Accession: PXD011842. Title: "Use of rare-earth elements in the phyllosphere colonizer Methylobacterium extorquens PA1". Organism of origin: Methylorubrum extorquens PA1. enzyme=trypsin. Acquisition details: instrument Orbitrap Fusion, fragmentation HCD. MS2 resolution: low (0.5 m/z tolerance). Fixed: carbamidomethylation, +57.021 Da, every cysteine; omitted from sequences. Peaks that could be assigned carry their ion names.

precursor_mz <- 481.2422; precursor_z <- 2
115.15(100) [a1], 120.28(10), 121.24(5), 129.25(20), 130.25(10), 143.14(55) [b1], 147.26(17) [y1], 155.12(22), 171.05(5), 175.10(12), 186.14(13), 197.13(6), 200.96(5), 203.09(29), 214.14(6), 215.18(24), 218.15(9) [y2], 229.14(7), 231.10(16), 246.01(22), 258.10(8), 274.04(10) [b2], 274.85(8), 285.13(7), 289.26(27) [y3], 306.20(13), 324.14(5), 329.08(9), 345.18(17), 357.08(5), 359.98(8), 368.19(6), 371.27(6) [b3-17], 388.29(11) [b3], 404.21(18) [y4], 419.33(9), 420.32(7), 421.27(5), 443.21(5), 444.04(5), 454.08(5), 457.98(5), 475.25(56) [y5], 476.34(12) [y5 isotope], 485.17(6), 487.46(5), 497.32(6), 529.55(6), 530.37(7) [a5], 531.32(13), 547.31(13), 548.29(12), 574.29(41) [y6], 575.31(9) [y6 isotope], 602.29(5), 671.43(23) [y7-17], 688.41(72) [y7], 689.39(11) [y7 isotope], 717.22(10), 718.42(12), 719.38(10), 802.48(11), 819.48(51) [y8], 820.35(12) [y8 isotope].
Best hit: [+43.0058]-VMNVADAAK - 85%
Chemical formula: C39H68N12O14S | Backbone bonds with an ion: 8 of 8 | Protein's organism: Methylorubrum extorquens | Measured neutral mass: 960.470 Da | Order not shown by the fragments: none